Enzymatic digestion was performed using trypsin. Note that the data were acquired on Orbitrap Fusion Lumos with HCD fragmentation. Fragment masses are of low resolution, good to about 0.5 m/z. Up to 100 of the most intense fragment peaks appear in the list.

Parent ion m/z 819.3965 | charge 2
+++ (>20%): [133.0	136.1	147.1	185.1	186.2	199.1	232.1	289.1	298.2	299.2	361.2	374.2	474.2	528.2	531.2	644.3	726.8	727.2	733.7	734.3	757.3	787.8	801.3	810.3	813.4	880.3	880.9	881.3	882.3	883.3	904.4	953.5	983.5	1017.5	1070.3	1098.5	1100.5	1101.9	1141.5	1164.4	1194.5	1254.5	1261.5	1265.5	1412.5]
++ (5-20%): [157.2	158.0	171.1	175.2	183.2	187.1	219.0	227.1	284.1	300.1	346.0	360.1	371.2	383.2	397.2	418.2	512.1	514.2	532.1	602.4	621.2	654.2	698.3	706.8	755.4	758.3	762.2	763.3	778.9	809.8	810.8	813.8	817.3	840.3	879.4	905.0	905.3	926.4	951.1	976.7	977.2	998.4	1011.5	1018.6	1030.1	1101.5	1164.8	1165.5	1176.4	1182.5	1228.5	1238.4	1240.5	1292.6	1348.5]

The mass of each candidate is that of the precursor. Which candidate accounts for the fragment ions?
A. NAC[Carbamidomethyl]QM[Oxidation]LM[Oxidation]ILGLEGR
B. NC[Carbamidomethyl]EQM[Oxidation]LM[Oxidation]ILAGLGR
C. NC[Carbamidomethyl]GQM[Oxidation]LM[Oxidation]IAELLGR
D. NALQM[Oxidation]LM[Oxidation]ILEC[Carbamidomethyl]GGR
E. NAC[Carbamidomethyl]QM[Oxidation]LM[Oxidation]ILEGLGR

A
Matched b and y ions by option: 19 for A, 5 for B, 4 for C, 8 for D and 17 for E.

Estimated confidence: 0.99
Fragment matches: 175.2 y1; 232.1 y2; 361.2 y3; 531.2 y5; 644.3 y6; 757.3 y7; 904.4 y8; 1017.5 y9; 1292.6 y11; 726.8 y12++; 346.0 b3; 621.2 b5; 734.3 b6; 881.3 b7; 1164.4 b10; 514.2 y5-NH3; 158.0 a2 or y1-NH3; 474.2 b4 or y4; 810.3 parent-H2O++; 532.1 y5 M+1; 758.3 y7 M+1; 1018.6 y9 M+1